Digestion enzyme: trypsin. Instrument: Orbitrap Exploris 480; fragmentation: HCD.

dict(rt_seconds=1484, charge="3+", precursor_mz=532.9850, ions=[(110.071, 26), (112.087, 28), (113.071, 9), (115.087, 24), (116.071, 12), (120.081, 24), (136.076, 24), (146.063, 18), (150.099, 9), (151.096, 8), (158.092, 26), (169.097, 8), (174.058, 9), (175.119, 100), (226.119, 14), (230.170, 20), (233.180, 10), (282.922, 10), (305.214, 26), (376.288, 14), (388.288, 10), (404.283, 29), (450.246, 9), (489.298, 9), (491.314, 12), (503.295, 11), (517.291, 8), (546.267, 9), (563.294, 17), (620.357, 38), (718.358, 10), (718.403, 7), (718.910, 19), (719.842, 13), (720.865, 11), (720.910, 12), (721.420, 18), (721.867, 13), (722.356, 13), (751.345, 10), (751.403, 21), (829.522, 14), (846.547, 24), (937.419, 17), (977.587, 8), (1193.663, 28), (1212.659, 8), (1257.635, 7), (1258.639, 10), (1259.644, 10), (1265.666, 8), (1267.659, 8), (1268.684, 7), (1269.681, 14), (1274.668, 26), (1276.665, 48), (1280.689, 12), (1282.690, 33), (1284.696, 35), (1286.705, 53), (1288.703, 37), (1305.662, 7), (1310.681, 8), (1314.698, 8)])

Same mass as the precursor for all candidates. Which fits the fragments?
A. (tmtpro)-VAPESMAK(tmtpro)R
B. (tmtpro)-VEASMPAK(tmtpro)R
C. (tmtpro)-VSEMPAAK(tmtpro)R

Answer: C
How many b and y ions does each candidate match? 3 for A, 3 for B and 9 for C.

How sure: confident, 99%
Matched peaks: y1 = 175.119, y5 = 846.547, y6 = 977.587, y6^2 = 489.298, y8 = 1193.663, b1 = 404.283, b2 = 491.314, b3 = 620.357, b4 = 751.403, y1-17 = 158.092, y5-17 = 829.522, a1 = 376.288, imm(R-17) = 112.087, tag ion = 305.214